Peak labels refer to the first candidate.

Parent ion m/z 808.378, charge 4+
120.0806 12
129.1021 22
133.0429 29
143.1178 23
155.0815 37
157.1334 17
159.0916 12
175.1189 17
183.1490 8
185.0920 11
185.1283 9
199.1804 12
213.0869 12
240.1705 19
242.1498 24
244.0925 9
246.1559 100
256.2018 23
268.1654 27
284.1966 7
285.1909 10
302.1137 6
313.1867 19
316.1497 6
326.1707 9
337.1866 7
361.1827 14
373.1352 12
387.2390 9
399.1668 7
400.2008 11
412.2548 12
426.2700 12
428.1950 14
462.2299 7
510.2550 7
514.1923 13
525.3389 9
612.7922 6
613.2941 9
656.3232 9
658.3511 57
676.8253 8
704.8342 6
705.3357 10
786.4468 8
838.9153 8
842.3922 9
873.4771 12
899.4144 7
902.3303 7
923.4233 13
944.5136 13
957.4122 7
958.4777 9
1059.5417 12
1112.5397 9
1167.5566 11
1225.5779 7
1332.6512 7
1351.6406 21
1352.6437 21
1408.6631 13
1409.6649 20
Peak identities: 246.1559 is y2+ | 658.3511 is y6+ | 155.0815 is internal-PG | 133.0429 is Imm-C(cam) | 268.1654 is internal-PGL | 242.1498 is b3+ | 313.1867 is b4+ | 157.1334 is a2+ | 175.1189 is y1+ | 428.1950 is internal-PGLC(cam) | 361.1827 is y3+ | 514.1923 is internal-PDWD | 944.5136 is y9+ | 923.4233 is y16++ | 426.2700 is b5+ | 213.0869 is internal-PD | 873.4771 is y8+ | 412.2548 is internal-SKPV | 159.0916 is Imm-W | 1059.5417 is y10+ | 185.0920 is internal-PD-CO | 285.1909 is a4+ | 525.3389 is b6+ | 1112.5397 is b12+ | 185.1283 is b2+ | 786.4468 is y7+ | 1332.6512 is y12+ | 462.2299 is y4+ | 284.1966 is internal-ALV | 399.1668 is internal-PDW | 316.1497 is internal-VTN(deam) | 302.1137 is internal-DW
Proposed peptide: ALGALVDSC(cam)APGLC(cam)PDWDSWDASKPVTN(deam)AR (almost certain)
Theoretical neutral mass: 3229.4808 Da; Explained intensity: 60%; Species: Homo sapiens; Measured neutral mass: 3229.483 Da; Residues the ladder does not order: A1-L2, D7-G12, L13-C14, P15-D18, S19-W20, P25-V26

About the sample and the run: The sample material stems from Homo sapiens. Recorded for this sample: clinical group: histologically normal; time: adult; material: rectum; extract: basic reversed-phase peptide fractionation; method: basic reversed-phase fractionation, LTQ Orbitrap Elite; fraction: 18. Protease used: trypsin. Fragmentation was done with HCD.